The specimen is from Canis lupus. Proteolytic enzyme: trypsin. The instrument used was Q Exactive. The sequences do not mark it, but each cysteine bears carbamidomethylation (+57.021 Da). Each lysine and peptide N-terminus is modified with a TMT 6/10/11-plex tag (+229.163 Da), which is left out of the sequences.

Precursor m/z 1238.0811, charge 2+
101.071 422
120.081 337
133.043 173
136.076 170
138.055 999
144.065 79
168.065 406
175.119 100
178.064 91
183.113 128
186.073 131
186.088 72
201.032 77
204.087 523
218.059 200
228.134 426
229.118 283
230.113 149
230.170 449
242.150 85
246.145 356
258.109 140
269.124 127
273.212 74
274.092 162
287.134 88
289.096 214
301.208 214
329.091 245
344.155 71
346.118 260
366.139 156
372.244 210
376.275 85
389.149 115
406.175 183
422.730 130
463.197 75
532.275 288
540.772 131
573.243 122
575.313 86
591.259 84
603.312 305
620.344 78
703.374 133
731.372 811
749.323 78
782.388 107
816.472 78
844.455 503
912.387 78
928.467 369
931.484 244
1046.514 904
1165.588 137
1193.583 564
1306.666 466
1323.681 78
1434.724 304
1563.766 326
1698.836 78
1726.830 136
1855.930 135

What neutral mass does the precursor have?
(m/z − 1.00728) × 2 = 2474.148 Da.

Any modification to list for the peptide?
No, nothing to report.

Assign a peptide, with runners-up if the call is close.
AACAQLSDFLQEYGTQGCQV
Reliability: 99%

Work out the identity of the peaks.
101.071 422 immonium Q
120.081 337 immonium F
133.043 173 immonium C(cam)
136.076 170 immonium Y
138.055 999 ?
144.065 79 ?
168.065 406 ?
175.119 100 ?
178.064 91 ?
183.113 128 ?
186.073 131 ?
186.088 72 int. QG
201.032 77 ?
204.087 523 ?
218.059 200 int. GC
228.134 426 y2-H2O
229.118 283 y2-NH3
230.113 149 int. TQ
230.170 449 cleaved tag
242.150 85 int. QL
246.145 356 y2
258.109 140 int. QE
269.124 127 int. GTQ-H2O
273.212 74 a1
274.092 162 ?
287.134 88 int. GTQ
289.096 214 int. CQ
301.208 214 b1
329.091 245 ?
344.155 71 int. GTQG
346.118 260 int. QGC
366.139 156 ?
372.244 210 b2
376.275 85 ?
389.149 115 y3-NH3
406.175 183 y3
422.730 130 ?
463.197 75 y4
532.275 288 b3
540.772 131 ?
573.243 122 ?
575.313 86 ?
591.259 84 y5
603.312 305 b4
620.344 78 ?
703.374 133 a5
731.372 811 b5
749.323 78 y7
782.388 107 ?
816.472 78 ?
844.455 503 b6
912.387 78 y8
928.467 369 ?
931.484 244 b7
1046.514 904 b8
1165.588 137 a9
1193.583 564 b9
1306.666 466 b10
1323.681 78 ?
1434.724 304 b11
1563.766 326 b12
1698.836 78 a13
1726.830 136 b13
1855.930 135 ?

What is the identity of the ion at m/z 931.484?
mz=931.484; ion=b7; description=the first 7 residues (AACAQLS), charge 1+

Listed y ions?
y2, y3, y4, y5, y7 and y8.

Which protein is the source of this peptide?
C4a anaphylatoxin (LOC481722, A0A8P0PB17), residues 1879 to 1898 (other genes whose proteins hold it: 1).